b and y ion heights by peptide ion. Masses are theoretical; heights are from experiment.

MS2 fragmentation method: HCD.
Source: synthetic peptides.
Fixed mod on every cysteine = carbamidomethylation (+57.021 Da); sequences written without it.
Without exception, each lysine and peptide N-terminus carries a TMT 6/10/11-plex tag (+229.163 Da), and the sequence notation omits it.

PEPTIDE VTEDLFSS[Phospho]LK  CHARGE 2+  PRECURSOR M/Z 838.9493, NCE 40
329.24 / 0.570 "b1"; 376.28 / 0.710 "y1"; 430.29 / 0.240 "b2"; 489.36 / 0.300 "y2"; 559.33 / 0.170 "b3"; 656.36 / 0.040 "y3"; 674.36 / 1.000 "b4"; 787.44 / 0.410 "b5"; 934.51 / 0.320 "b6"; 1003.54 / 0.050 "y6";
1021.54 / 0.050 "b7"

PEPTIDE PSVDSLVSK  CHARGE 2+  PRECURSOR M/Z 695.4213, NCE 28
376.28 / 0.220 "y1"; 414.26 / 0.150 "b2"; 463.31 / 0.270 "y2"; 513.32 / 0.180 "b3"; 562.38 / 0.180 "y3"; 628.35 / 1.000 "b4"; 675.46 / 0.080 "y4"; 715.38 / 0.120 "b5"; 762.49 / 0.780 "y5"; 828.47 / 0.170 "b6";
877.52 / 0.180 "y6"; 927.53 / 0.160 "b7"; 976.59 / 0.040 "y7"; 1014.57 / 0.060 "b8"; 1063.62 / 0.060 "y8"

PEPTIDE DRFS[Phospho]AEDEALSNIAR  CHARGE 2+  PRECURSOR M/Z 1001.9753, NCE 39
175.12 / 1.000 "y1"; 246.16 / 0.140 "y2"; 345.20 / 0.350 "b1"; 359.24 / 0.100 "y3"; 501.30 / 0.300 "b2"; 560.32 / 0.090 "y5"; 630.26 / 0.030 "b8++"; 648.37 / 0.100 "b3"; 744.44 / 0.250 "y7"; 873.48 / 0.450 "y8";
988.51 / 0.130 "y9"; 1117.55 / 0.070 "y10"; 1188.59 / 0.130 "y11"

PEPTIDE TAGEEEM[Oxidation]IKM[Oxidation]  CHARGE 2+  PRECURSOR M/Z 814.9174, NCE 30
331.22 / 0.030 "b1"; 402.26 / 0.020 "b2"; 523.31 / 0.020 "y2"; 588.32 / 0.020 "b4"; 717.36 / 0.020 "b5"; 732.39 / 0.050 "b9++"; 783.43 / 1.000 "y4"; 846.40 / 0.020 "b6"; 1106.52 / 0.010 "b8"

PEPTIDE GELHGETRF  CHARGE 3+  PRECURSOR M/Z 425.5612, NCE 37
166.09 / 0.020 "y1"; 287.19 / 0.170 "b1"; 322.19 / 0.020 "y2"; 333.69 / 0.070 "b4++"; 362.20 / 0.040 "b5++"; 373.68 / 0.160 "y6++"; 423.24 / 0.370 "y3"; 426.72 / 0.040 "b6++"; 529.32 / 0.850 "b3"; 552.28 / 0.080 "y4";
609.30 / 1.000 "y5"; 746.36 / 0.170 "y6"; 859.44 / 0.020 "y7"